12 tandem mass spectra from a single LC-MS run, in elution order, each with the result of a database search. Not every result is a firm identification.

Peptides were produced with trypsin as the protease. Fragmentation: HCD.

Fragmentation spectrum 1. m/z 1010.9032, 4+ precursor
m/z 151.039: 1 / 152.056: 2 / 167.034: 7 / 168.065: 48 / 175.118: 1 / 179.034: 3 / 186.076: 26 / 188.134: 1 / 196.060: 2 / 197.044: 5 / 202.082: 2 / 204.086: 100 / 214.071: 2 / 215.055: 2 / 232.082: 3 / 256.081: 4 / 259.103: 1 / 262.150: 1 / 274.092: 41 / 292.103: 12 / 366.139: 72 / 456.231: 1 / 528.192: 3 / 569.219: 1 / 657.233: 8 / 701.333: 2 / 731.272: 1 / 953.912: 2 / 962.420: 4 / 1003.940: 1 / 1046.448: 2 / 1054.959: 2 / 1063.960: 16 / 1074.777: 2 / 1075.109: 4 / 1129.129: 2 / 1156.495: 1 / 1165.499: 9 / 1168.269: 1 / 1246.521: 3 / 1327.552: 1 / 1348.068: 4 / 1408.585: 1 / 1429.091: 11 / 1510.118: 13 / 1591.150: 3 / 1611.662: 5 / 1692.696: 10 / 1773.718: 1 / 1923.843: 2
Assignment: NSGLYTC[Carbamidomethyl]QAN[Glycan:HexNAc5Hex5NeuAc1]NSASGHSR
Est. probability: 90%
Modifications: carbamidomethylation on C7 and an N-glycan of composition HexNAc5Hex5NeuAc1 on N10 | Elemental formula: C156H250N34O88S | Bonds covered: 6 of 17
Peak annotations:
m/z 175.118: y1
m/z 262.150: y2
m/z 456.231: y4
m/z 701.333: y7
m/z 202.082: b2
m/z 259.103: b3
m/z 168.065: HexNAc-2H2O oxonium
m/z 186.076: HexNAc-H2O oxonium
m/z 204.086: HexNAc oxonium
m/z 274.092: NeuAc-H2O oxonium
m/z 292.103: NeuAc oxonium
m/z 366.139: HexHexNAc oxonium
m/z 528.192: Hex2HexNAc oxonium
m/z 657.233: HexHexNAcNeuAc oxonium
m/z 962.420: Y0 2+
m/z 1063.960: Y1 2+
m/z 1165.499: Y2 2+
m/z 1246.521: Y3 2+
m/z 1327.552: Y4 2+
m/z 1408.585: Y5 2+
m/z 1923.843: Y0

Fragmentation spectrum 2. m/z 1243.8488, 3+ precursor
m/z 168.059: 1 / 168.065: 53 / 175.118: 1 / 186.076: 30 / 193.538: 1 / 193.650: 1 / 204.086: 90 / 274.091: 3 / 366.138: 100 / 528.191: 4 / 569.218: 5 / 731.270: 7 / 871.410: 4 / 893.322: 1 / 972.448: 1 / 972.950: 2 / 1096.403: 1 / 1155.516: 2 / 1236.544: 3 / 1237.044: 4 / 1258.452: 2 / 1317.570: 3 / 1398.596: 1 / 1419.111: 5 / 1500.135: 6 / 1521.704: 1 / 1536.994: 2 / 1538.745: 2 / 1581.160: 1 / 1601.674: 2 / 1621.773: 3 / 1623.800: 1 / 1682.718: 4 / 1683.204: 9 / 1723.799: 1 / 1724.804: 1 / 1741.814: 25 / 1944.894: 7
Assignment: none found

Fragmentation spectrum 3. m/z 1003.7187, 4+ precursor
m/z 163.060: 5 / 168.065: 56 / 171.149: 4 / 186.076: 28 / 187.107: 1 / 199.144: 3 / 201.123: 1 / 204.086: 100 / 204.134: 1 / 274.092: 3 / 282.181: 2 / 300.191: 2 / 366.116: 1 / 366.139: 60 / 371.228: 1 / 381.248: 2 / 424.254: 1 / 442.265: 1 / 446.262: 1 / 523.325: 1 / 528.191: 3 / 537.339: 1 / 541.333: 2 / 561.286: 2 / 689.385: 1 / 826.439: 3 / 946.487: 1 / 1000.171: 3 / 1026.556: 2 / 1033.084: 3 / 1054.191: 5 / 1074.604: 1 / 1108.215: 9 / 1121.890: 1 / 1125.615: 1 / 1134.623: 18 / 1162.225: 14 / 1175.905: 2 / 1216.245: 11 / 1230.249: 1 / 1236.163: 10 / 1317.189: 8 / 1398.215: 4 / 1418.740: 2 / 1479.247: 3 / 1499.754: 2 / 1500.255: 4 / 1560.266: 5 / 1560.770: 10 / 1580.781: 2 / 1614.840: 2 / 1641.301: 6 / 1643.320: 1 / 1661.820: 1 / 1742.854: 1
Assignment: VVTVAALGTN[Glycan:HexNAc4Hex7]ISIHKDEIGK
Est. probability: 90%
Modifications: an N-glycan of composition HexNAc4Hex7 on N10 | Elemental formula: C165H279N29O84 | Bonds covered: 9 of 19
Peak annotations:
m/z 204.134: y2
m/z 446.262: y4
m/z 561.286: y5
m/z 689.385: y6
m/z 826.439: y7
m/z 1026.556: y9
m/z 199.144: b2
m/z 300.191: b3
m/z 541.333: b6
m/z 187.107: y2-NH3
m/z 282.181: b3-H2O
m/z 381.248: b4-H2O
m/z 523.325: b6-H2O
m/z 171.149: a2
m/z 168.065: HexNAc-2H2O oxonium
m/z 186.076: HexNAc-H2O oxonium
m/z 204.086: HexNAc oxonium
m/z 366.139: HexHexNAc oxonium
m/z 528.191: Hex2HexNAc oxonium
m/z 1033.084: Y0 2+
m/z 1134.623: Y1 2+
m/z 1236.163: Y2 2+
m/z 1317.189: Y3 2+
m/z 1398.215: Y4 2+
m/z 1479.247: Y5 2+
m/z 201.123: internal-VT
m/z 371.228: internal-VTVA

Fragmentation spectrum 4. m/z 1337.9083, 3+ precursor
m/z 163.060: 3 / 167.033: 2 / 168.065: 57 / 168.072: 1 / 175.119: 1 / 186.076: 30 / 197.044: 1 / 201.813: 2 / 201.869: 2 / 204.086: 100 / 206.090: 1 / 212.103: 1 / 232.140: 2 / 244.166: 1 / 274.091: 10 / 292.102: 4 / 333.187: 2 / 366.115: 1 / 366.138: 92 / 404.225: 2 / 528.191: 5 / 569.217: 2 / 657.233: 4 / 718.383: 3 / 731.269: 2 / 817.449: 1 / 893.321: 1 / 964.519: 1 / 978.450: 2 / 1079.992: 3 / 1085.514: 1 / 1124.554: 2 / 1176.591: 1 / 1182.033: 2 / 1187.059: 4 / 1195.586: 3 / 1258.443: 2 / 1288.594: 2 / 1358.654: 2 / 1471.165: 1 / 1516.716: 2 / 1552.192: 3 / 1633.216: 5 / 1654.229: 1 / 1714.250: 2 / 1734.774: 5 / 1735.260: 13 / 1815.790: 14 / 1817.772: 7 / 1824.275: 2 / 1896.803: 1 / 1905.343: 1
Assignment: ITPNNNGTYAC[Carbamidomethyl]FVSNLATGR, glycosylated (about 1841 Da of glycan, composition uncertain), taking the precursor as the M+1 isotope peak
Est. probability: 90%
Peak annotations:
m/z 175.119: y1
m/z 232.140: y2
m/z 333.187: y3
m/z 404.225: y4
m/z 718.383: y7
m/z 817.449: y8
m/z 964.519: y9
m/z 1124.554: y10
m/z 1195.586: y11
m/z 1358.654: y12
m/z 1516.716: y14
m/z 978.450: y18 2+
m/z 168.065: HexNAc-2H2O oxonium
m/z 186.076: HexNAc-H2O oxonium
m/z 204.086: HexNAc oxonium
m/z 274.091: NeuAc-H2O oxonium
m/z 292.102: NeuAc oxonium
m/z 366.138: HexHexNAc oxonium
m/z 528.191: Hex2HexNAc oxonium
m/z 657.233: HexHexNAcNeuAc oxonium
m/z 1085.514: Y0 2+
m/z 1187.059: Y1 2+
m/z 1288.594: Y2 2+
m/z 212.103: internal-PN

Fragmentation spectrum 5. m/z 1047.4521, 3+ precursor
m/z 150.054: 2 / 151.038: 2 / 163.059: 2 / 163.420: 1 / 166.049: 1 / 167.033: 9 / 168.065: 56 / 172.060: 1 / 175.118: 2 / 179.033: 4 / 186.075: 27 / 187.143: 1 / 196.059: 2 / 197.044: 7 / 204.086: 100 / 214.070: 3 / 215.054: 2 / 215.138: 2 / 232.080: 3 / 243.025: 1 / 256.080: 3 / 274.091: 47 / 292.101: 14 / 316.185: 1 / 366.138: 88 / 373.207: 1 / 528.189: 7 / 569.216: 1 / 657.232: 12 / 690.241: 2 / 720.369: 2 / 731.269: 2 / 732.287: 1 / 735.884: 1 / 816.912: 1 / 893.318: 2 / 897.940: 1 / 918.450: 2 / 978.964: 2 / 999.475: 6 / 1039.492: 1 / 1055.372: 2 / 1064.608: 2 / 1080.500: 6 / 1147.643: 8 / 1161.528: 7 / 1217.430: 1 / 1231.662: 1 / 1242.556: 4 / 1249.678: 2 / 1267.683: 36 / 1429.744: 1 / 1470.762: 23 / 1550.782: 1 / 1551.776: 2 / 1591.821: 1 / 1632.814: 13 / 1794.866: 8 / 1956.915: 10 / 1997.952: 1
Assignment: TLTLFN[Glycan:HexNAc4Hex6NeuAc1]VTR
Est. probability: 90%
Modifications: an N-glycan of composition HexNAc4Hex6NeuAc1 on N6 | Elemental formula: C127H210N18O72 | Bonds covered: 3 of 8
Peak annotations:
m/z 175.118: y1
m/z 215.138: b2
m/z 316.185: b3
m/z 187.143: a2
m/z 168.065: HexNAc-2H2O oxonium
m/z 186.075: HexNAc-H2O oxonium
m/z 204.086: HexNAc oxonium
m/z 274.091: NeuAc-H2O oxonium
m/z 292.101: NeuAc oxonium
m/z 366.138: HexHexNAc oxonium
m/z 528.189: Hex2HexNAc oxonium
m/z 657.232: HexHexNAcNeuAc oxonium
m/z 735.884: Y2 2+
m/z 816.912: Y3 2+
m/z 897.940: Y4 2+
m/z 978.964: Y5 2+
m/z 1064.608: Y0
m/z 1267.683: Y1
m/z 1470.762: Y2
m/z 1632.814: Y3
m/z 1794.866: Y4
m/z 1956.915: Y5

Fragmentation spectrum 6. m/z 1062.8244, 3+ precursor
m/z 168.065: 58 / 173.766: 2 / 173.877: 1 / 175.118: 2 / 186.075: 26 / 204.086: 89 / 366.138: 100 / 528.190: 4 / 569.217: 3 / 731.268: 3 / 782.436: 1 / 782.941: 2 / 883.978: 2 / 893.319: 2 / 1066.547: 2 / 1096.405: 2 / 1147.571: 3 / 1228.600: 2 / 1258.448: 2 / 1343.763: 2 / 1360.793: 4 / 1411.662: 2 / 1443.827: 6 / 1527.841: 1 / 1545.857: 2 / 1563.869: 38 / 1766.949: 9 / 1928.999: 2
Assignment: unknown

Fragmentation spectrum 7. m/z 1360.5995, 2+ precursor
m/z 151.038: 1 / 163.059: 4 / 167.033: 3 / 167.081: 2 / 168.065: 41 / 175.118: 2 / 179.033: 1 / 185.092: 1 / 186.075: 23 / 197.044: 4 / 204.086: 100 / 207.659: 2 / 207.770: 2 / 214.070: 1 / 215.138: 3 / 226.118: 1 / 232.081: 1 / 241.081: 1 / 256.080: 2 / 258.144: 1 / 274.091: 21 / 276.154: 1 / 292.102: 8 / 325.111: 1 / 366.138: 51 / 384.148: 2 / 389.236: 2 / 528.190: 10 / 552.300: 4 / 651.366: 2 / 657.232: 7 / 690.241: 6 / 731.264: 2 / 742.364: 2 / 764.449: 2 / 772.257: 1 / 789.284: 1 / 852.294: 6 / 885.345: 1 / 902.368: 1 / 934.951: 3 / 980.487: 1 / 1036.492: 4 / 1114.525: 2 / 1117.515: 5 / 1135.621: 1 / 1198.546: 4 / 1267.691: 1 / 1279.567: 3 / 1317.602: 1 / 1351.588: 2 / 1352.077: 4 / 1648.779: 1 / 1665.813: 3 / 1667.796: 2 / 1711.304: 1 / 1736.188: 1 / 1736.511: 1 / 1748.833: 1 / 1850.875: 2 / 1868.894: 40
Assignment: DNATEEEILVYLEK with an N-glycan of about 1054 Da, composition not settled
Est. probability: 90%
Peak annotations:
m/z 276.154: y2
m/z 389.236: y3
m/z 552.300: y4
m/z 651.366: y5
m/z 764.449: y6
m/z 1135.621: y9
m/z 789.284: b7
m/z 902.368: b8
m/z 1114.525: b10
m/z 258.144: y2-H2O
m/z 384.148: b4-H2O
m/z 772.257: b7-NH3
m/z 885.345: b8-NH3
m/z 168.065: HexNAc-2H2O oxonium
m/z 186.075: HexNAc-H2O oxonium
m/z 204.086: HexNAc oxonium
m/z 366.138: HexHexNAc oxonium
m/z 528.190: Hex2HexNAc oxonium
m/z 934.951: Y1 2+
m/z 1036.492: Y2 2+
m/z 1117.515: Y3 2+
m/z 1198.546: Y4 2+
m/z 1279.567: Y5 2+
m/z 1665.813: Y0
m/z 1868.894: Y1

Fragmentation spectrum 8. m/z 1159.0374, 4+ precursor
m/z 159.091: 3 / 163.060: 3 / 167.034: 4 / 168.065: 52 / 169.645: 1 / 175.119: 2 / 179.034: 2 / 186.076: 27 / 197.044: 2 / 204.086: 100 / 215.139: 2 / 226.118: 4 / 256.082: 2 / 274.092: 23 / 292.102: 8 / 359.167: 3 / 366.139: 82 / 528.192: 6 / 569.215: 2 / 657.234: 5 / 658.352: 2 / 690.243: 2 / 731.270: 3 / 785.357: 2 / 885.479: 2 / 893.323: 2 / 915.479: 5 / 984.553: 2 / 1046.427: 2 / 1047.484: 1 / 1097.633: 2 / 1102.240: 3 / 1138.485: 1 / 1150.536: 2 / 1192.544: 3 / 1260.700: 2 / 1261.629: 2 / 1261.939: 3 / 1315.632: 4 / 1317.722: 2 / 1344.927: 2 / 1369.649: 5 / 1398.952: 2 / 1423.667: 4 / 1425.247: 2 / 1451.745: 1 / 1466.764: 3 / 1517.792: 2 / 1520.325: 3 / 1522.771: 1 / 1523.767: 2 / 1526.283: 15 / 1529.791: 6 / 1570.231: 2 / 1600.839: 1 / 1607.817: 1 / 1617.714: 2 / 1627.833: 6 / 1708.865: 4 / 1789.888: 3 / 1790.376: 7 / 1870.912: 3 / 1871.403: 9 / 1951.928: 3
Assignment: RSDSVILNVLYGPDAPTISPLNTSYR with an N-glycan of about 1785 Da, composition not settled
Est. probability: 90%
Peak annotations:
m/z 175.119: y1
m/z 359.167: b3
m/z 658.352: b6
m/z 885.479: b8
m/z 984.553: b9
m/z 1097.633: b10
m/z 1260.700: b11
m/z 1317.722: b12
m/z 1529.791: b14
m/z 1600.839: b15
m/z 168.065: HexNAc-2H2O oxonium
m/z 186.076: HexNAc-H2O oxonium
m/z 204.086: HexNAc oxonium
m/z 366.139: HexHexNAc oxonium
m/z 528.192: Hex2HexNAc oxonium
m/z 1526.283: Y1 2+
m/z 1627.833: Y2 2+
m/z 1708.865: Y3 2+
m/z 1789.888: Y4 2+
m/z 1870.912: Y5 2+
m/z 215.139: internal-TI
m/z 1790.376: Y4 2+ iso1
m/z 1871.403: Y5 2+ iso1

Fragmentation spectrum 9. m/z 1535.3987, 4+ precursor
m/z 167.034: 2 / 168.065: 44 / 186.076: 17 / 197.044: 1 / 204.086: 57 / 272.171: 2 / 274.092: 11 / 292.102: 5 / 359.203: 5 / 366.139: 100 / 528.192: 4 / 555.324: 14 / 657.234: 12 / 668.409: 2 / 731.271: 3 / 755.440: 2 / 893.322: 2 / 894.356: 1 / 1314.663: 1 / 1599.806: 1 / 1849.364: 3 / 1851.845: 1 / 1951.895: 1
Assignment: unassigned

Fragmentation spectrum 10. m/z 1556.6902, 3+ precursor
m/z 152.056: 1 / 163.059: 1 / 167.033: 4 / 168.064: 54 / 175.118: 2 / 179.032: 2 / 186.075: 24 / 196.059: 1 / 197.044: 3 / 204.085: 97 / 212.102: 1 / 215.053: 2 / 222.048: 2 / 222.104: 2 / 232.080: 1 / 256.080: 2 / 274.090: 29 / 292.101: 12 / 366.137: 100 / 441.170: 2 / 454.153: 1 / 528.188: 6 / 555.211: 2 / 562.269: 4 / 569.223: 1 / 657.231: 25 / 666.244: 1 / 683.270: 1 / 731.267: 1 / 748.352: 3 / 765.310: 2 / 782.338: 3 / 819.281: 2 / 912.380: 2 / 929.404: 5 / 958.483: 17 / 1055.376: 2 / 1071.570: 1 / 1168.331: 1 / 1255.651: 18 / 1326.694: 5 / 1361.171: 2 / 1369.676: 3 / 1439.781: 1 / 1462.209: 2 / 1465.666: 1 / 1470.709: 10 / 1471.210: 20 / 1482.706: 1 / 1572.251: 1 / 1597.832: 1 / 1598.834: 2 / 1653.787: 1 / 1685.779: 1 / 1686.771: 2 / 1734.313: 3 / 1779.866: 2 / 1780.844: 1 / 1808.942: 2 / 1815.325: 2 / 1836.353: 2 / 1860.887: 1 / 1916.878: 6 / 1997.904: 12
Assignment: NPNNDQVFPNGTLAPSIPIWGGSWR plus an N-glycan near 1931 Da; its composition is open
Est. probability: 90%
Peak annotations:
m/z 175.118: y1
m/z 562.269: y5
m/z 748.352: y6
m/z 958.483: y8
m/z 1071.570: y9
m/z 1255.651: y11
m/z 1326.694: y12
m/z 1439.781: y13
m/z 1597.832: y15
m/z 1808.942: y17
m/z 212.102: b2
m/z 555.211: b5
m/z 683.270: b6
m/z 782.338: b7
m/z 929.404: b8
m/z 1482.706: b14
m/z 1779.866: b17
m/z 666.244: b6-NH3
m/z 765.310: b7-NH3
m/z 912.380: b8-NH3
m/z 1465.666: b14-NH3
m/z 168.064: HexNAc-2H2O oxonium
m/z 186.075: HexNAc-H2O oxonium
m/z 204.085: HexNAc oxonium
m/z 366.137: HexHexNAc oxonium
m/z 528.188: Hex2HexNAc oxonium
m/z 1470.709: Y1 2+
m/z 1572.251: Y2 2+
m/z 1734.313: Y4 2+
m/z 1815.325: Y5 2+
m/z 441.170: internal-PNND
m/z 1471.210: Y1 2+ iso1
m/z 1598.834: y15 iso1

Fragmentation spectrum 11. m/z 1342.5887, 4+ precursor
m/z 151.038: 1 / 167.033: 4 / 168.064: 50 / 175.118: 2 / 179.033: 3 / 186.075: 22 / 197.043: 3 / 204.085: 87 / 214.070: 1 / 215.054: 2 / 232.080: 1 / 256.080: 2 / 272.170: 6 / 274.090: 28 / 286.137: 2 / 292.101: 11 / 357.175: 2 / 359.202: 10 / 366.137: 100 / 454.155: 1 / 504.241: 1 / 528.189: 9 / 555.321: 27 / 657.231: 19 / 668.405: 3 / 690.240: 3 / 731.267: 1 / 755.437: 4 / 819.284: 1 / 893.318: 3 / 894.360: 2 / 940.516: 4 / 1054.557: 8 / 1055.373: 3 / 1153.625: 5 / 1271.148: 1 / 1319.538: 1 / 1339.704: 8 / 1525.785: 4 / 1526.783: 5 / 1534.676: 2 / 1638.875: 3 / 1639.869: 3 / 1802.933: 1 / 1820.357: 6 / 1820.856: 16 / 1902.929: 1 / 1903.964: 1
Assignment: no confident match

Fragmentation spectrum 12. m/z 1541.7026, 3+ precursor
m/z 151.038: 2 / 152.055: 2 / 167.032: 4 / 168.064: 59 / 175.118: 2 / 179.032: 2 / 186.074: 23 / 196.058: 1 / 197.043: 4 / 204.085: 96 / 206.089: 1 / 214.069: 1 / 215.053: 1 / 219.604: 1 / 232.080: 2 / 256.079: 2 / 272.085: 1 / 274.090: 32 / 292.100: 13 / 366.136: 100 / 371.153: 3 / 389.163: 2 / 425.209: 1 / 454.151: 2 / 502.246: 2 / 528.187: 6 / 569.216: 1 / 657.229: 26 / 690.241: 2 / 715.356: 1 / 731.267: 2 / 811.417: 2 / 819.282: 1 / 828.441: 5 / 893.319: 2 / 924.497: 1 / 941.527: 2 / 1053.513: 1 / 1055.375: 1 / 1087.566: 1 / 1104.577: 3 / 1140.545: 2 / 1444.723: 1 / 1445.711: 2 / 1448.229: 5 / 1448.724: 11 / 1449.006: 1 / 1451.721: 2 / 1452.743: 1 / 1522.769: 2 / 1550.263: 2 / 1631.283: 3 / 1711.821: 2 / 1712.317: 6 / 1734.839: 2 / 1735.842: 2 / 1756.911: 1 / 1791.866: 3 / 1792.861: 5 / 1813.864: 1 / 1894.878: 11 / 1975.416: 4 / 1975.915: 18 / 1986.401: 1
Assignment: SDSVILNVLYGPDAPTISPLNTSYR plus an N-glycan near 1931 Da; its composition is open
Est. probability: 90%
Peak annotations:
m/z 175.118: y1
m/z 425.209: y3
m/z 389.163: b4
m/z 502.246: b5
m/z 828.441: b8
m/z 941.527: b9
m/z 1104.577: b10
m/z 1444.723: b14
m/z 1734.839: y16-NH3
m/z 272.085: b3-H2O
m/z 371.153: b4-H2O
m/z 811.417: b8-NH3
m/z 924.497: b9-NH3
m/z 1087.566: b10-NH3
m/z 168.064: HexNAc-2H2O oxonium
m/z 186.074: HexNAc-H2O oxonium
m/z 204.085: HexNAc oxonium
m/z 366.136: HexHexNAc oxonium
m/z 528.187: Hex2HexNAc oxonium
m/z 1448.229: Y1 2+
m/z 1711.821: Y4 2+
m/z 1792.861: Y5 2+
m/z 1448.724: Y1 2+ iso1
m/z 1712.317: Y4 2+ iso1
m/z 1735.842: y16-NH3 iso1